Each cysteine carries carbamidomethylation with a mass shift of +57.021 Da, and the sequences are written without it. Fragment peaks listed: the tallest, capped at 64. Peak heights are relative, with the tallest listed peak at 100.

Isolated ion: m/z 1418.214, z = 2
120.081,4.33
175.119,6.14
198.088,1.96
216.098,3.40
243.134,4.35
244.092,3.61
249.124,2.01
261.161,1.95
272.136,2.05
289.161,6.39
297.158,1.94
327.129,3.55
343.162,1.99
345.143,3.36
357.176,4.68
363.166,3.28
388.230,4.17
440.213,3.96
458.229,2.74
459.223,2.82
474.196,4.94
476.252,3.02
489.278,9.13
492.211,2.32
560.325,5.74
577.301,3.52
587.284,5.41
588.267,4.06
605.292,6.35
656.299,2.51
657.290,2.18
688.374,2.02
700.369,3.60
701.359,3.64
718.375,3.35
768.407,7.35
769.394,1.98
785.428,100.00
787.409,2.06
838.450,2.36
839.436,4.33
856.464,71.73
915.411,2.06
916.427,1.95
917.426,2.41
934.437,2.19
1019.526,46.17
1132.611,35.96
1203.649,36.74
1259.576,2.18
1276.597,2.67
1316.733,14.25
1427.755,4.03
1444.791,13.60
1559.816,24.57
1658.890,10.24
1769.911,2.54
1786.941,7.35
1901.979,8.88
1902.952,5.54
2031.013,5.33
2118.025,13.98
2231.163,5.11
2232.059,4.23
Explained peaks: 785.428 -> y7 | 856.464 -> y8 | 1019.526 -> y9 | 1203.649 -> y11 | 1132.611 -> y10 | 1559.816 -> y14 | 1316.733 -> y12 | 1444.791 -> y13 | 1658.890 -> y15 | 489.278 -> y4 | 1901.979 -> y17 | 768.407 -> y7-NH3 | 1786.941 -> y16 | 289.161 -> y2 | 605.292 -> b5 | 175.119 -> y1 | 587.284 -> b5-H2O | 2031.013 -> y18 | 357.176 -> b3 | 243.134 -> b2 | 120.081 -> imm. F | 839.436 -> y8-NH3 | 388.230 -> y3 | 588.267 -> b5-NH3 | 1427.755 -> y13-NH3 | 440.213 -> b4-H2O | 244.092 -> int. EN | 700.369 -> b6-H2O | 327.129 -> int. ENT-H2O | 577.301 -> a5 | 216.098 -> int. NT | 345.143 -> int. ENT | 718.375 -> b6 | 363.166 -> int. NTF | 476.252 -> int. NTFL | 458.229 -> b4 | 1276.597 -> b11 | 1769.911 -> y16-NH3 | 917.426 -> b8-NH3 | 838.450 -> y8-H2O | 492.211 -> int. ENTF | 1259.576 -> b11-NH3 | 272.136 -> y2-NH3 | 688.374 -> y6 | 249.124 -> int. TF | 343.162 -> int. DQV | 198.088 -> int. NT-H2O | 261.161 -> int. FL | 297.158 -> int. APQ
Sequence: IENTFLSEDQVDQLALYAPQATVNR
Estimated confidence: 99%
Next best: n/a
Calculated mass: 2834.4087 Da | Explained intensity: 89% | Organism: Escherichia coli | Measured neutral mass: 2834.413 Da | Order not fixed by the main ion series: I1-E2, Q20-A21

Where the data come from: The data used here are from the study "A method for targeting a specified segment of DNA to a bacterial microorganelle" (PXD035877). Species: Escherichia coli. Conditions of this sample: strain: JW0336 (Keio collection, lacI deletion); material: affinity-purified Pdu microcompartments; treatment: L-arabinose induction; dose: 0.4% L-arabinose; time: 1 h induction; medium: M9 minimal medium with 0.2% glucose; extract: SDS-PAGE gel band tryptic digest; method: nanoLC C18, solariX XR FT-ICR, HCD MS/MS. The sample was digested using trypsin. How were the ions fragmented? By HCD.